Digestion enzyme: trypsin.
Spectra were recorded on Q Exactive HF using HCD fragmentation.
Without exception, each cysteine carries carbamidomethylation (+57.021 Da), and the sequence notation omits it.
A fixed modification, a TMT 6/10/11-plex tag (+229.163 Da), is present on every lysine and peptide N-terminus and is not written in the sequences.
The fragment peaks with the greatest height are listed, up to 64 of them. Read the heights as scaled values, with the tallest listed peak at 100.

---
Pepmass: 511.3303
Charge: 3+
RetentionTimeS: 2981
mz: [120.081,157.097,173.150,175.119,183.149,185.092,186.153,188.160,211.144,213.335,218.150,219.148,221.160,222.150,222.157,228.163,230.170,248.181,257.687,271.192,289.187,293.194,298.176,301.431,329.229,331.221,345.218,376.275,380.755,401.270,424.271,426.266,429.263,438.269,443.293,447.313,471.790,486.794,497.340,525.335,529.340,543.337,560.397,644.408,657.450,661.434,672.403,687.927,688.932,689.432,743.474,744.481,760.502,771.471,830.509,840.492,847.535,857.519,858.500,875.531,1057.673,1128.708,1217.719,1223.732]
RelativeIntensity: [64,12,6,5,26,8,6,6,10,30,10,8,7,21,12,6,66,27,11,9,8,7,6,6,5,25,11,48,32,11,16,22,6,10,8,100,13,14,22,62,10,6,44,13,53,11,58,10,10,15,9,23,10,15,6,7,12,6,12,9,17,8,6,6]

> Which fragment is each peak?
- immonium F, 120.081
- internal SP-CO, 157.097
- internal PL-CO, 183.149
- internal SP, 185.092
- internal PL, 211.144
- b2++, 222.150
- intact tag, 230.170
- internal SPL, 298.176
- y4++, 329.229
- b4++, 345.218
- y1, 376.275
- b2-NH3, 426.266
- b6-H2O++, 429.263
- b6++, 438.269
- b2, 443.293
- y2, 447.313
- b7++, 486.794
- b3-NH3, 525.335
- b8++, 543.337
- y3, 560.397
- y4, 657.450
- a4, 661.434
- b4-NH3, 672.403
- b4, 689.432
- y5, 744.481
- b5-NH3, 771.471
- a6, 847.535
- b6-H2O, 857.519
- b6-NH3, 858.500
- b6, 875.531

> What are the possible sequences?
#1 GRVFVSPLAK - 99%